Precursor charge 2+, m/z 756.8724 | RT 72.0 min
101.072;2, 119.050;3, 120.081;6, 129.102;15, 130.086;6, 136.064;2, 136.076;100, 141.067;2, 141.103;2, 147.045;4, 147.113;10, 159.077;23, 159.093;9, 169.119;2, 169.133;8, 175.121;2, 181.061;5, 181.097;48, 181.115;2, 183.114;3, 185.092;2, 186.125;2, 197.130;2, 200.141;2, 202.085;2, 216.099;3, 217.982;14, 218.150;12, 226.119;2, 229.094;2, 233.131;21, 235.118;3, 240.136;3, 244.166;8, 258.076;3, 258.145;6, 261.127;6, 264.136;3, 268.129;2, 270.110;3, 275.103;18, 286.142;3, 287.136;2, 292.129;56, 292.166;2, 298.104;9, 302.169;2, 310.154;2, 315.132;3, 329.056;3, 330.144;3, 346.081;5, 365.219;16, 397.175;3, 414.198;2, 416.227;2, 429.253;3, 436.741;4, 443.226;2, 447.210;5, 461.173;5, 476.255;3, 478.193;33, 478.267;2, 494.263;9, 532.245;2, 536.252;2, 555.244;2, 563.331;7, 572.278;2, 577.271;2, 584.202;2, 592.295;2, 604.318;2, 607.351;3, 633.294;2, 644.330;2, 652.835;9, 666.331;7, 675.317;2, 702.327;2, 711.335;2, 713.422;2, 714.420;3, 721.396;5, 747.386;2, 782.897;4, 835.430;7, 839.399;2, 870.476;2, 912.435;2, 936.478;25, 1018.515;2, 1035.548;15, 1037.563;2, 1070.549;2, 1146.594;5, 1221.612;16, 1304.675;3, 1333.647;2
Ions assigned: y1+ at 147.113; y2+ at 218.150; y3+ at 365.219; y4+ at 494.263; y5+ at 607.351; y7+ at 835.430; y8+ at 936.478; y9+ at 1035.548; y10+ at 1221.612; b2+ at 292.129; b3+ at 478.193; y1-H2O+ at 129.102; y1-NH3+ at 130.086; y2-H2O+ at 200.141; y4-H2O+ at 476.255; y9-NH3+ at 1018.515; y11-H2O++ at 666.331; b2-NH3+ at 275.103; a2+ at 264.136; int. TN at 216.099; int. NN at 229.094; int. E[Carbamidomethyl]V-CO at 258.145; int. E[Carbamidomethyl]V-H2O at 268.129; int. E[Carbamidomethyl]V at 286.142; int. QE[Carbamidomethyl]-CO at 287.136; int. QE[Carbamidomethyl] at 315.132; int. TNN at 330.144; int. QE[Carbamidomethyl]V at 414.198; int. TNNL at 443.226; immonium Q at 101.072; immonium F at 120.081; immonium Y at 136.076
Best candidate: YQE[Carbamidomethyl]VTNNLEFAK - 0.90
Elemental formula: C67H101N17O23
Theoretical neutral mass: 1511.7256 Da
Precursor mass error: +3.1 ppm
Matched intensity: 56%
Bond coverage: 9 of 11
Protein: Caprin-1 (CAPRIN1, Q14444)
Species: Homo sapiens
Precursor neutral mass: 1511.730 Da
Residues whose order the peaks leave open: Y1-Q2

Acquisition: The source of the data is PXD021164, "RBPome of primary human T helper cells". Species of origin: Homo sapiens. Sample details: material: CD4+ T helper cells (TH0 culture); treatment: UV crosslinking; extract: oligo-dT RNA interactome capture eluate, RNase treated. Cleaved with trypsin. The instrument was Q Exactive HF, and the fragmentation method was HCD.